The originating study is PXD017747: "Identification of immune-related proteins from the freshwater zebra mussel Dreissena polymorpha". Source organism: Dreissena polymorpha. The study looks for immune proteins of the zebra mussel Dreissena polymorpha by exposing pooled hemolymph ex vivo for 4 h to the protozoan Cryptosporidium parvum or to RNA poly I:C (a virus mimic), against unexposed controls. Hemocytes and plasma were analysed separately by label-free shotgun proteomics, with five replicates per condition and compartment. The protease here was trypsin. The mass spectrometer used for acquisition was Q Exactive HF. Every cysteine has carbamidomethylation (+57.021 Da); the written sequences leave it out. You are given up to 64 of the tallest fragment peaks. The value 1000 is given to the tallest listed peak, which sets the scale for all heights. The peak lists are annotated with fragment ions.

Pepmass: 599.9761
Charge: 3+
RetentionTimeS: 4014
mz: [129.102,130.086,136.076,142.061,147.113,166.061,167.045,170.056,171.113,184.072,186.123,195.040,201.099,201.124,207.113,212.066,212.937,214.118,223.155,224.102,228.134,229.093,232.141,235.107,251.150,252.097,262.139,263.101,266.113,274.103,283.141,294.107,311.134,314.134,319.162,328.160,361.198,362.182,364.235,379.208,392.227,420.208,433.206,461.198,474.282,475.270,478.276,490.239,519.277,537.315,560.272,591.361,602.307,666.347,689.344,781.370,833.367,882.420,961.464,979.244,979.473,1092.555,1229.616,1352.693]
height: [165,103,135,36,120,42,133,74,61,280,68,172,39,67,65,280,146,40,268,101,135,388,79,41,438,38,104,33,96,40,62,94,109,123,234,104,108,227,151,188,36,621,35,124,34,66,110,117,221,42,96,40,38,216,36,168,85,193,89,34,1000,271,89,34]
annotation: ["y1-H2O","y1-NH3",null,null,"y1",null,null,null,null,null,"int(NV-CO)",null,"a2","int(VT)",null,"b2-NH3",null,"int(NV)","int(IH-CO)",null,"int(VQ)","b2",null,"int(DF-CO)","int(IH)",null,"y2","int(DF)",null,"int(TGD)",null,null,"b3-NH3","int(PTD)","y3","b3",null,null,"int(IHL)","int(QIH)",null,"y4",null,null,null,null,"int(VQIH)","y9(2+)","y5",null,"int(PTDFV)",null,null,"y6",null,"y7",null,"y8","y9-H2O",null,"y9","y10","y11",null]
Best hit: NNVQIHLPTDFVTGDK, near certain
Modified residues: none
Formula: C79H124N22O26
Cleavages seen: 13 of 15
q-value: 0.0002
Species: Dreissena polymorpha